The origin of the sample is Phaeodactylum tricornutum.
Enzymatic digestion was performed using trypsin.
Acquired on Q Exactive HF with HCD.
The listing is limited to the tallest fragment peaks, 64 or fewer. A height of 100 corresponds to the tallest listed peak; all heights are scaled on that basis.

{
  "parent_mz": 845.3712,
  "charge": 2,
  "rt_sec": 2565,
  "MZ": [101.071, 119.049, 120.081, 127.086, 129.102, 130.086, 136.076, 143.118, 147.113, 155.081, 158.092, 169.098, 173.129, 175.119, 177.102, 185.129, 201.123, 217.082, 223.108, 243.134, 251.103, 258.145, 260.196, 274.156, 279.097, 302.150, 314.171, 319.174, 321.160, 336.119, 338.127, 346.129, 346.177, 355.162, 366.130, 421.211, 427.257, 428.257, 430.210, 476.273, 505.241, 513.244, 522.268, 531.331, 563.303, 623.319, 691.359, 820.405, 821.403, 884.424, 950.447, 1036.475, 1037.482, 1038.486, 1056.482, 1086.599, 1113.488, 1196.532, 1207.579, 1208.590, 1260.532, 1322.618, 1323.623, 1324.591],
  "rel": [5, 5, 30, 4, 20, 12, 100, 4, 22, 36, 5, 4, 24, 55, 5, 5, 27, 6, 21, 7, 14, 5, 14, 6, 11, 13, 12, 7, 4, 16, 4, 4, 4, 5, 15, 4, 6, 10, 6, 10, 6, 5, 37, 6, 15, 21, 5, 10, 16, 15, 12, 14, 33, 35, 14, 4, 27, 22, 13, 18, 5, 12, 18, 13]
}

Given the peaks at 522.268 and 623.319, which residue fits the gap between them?
A difference of 101.051 is observed; it matches threonine (T), residue mass 101.048.

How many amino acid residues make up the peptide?
Length: 15 residues.

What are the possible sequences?
PGFQM(+15.99)GGDFNTPSYR
Probability: 99%

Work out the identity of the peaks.
mz,ion
175.12,y1 +R
522.27,y4 +PSY
623.32,y5 +T
884.42,y7 +FN
1056.48,y9 +GD
1113.49,y10 +G
1260.53,y11 +M(+15.99)
155.08,b2 +PG
302.15,b3 +F
430.21,b4 +Q
158.09,y1-NH3
321.16,y2-NH3
505.24,y4-NH3
1196.53,y11-CH4SO
1324.59,y12-CH4SO
513.24,b5-CH4SO
127.09,a2
274.16,a3
223.11,internal SY-CO
251.10,internal SY
101.07,imm Q
120.08,imm F
136.08,imm Y

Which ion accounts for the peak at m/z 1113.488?
The peak at m/z 1113.488 belongs to y10, i.e. the last 10 residues (GGDFNTPSYR), charge 1+.

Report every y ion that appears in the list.
y1, y4, y5, y7, y9, y10 and y11.